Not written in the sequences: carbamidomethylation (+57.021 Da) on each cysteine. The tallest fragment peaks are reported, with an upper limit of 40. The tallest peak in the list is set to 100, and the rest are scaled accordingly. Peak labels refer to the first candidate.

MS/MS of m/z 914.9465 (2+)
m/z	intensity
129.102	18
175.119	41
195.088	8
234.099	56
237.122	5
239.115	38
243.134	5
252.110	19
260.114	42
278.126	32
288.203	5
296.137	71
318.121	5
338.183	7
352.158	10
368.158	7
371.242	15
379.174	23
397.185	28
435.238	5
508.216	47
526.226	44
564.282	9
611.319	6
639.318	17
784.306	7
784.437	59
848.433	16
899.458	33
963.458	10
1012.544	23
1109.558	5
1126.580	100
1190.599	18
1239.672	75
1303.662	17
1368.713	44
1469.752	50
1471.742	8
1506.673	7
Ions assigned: {"175.119": "y1", "288.203": "y2", "435.238": "y3", "564.282": "y4", "848.433": "y7", "963.458": "y8", "1190.599": "y10", "1303.662": "y11", "296.137": "b3", "397.185": "b4", "526.226": "b5", "639.318": "b6", "371.242": "y3-CH4SO", "784.437": "y7-CH4SO", "899.458": "y8-CH4SO", "1012.544": "y9-CH4SO", "1126.580": "y10-CH4SO", "1239.672": "y11-CH4SO", "1368.713": "y12-CH4SO", "278.126": "b3-H2O", "379.174": "b4-H2O", "508.216": "b5-H2O", "611.319": "a6", "368.158": "int. HTE"}
Likeliest peptide: GTHTEINLDNAVEM[+15.9949]IR (prob. 99%)
Chemical formula: C75H125N23O28S; Error: -0.0 ppm; Intensity explained: 72%; Backbone bonds with an ion: 10 of 15; Order not fixed by the main ion series: G1-H3, N7-L8, N10-V12

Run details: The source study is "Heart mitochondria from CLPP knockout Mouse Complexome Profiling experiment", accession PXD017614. This sample is of Mus musculus origin. Digested with trypsin. The instrument used was Q Exactive. Where isotope peaks gave a fragment's charge, it was converted to its singly charged m/z.